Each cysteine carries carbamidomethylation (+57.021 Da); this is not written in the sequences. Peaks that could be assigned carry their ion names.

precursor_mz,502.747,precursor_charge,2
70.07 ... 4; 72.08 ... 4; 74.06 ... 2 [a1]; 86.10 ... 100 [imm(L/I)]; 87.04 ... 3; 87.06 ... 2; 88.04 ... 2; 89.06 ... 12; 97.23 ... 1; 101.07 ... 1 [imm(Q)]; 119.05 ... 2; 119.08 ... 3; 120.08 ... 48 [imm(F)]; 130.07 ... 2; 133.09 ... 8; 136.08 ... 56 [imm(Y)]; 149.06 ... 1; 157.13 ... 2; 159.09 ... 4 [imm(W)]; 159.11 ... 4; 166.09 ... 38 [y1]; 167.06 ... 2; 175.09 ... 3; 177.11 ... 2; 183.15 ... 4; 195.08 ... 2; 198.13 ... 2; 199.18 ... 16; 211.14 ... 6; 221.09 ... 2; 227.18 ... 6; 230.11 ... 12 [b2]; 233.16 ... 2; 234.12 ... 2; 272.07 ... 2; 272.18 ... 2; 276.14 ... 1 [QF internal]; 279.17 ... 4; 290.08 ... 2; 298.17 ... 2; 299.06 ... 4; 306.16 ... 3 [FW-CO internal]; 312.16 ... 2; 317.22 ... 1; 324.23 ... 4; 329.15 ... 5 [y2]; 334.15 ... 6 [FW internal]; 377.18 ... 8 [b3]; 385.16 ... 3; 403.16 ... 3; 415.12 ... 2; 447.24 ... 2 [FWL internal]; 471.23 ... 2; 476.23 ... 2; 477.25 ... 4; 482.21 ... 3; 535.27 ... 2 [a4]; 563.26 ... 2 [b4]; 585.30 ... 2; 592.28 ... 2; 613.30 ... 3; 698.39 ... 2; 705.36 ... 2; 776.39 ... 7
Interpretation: TQFWLYF - highly likely, 90%
Modified residues: none; Monoisotopic mass: 1003.4804 Da; Intensity explained: 65%; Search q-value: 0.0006; Protein: ADP/ATP translocase 2 (SLC25A5, P05141); Location: 107-113; Species: Homo sapiens; Precursor neutral mass: 1003.479 Da; Order taken from the database: T1-Q2

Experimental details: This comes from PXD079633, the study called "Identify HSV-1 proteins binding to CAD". The sample was taken from Homo sapiens. Sample details: strain: HEK293T; material: cell lysate; genotype: overexpression of Flag-tagged CAD; treatment: HSV-1 infection. Digestion protease: trypsin. The mass spectrometer used was Q Exactive, with HCD as the fragmentation method.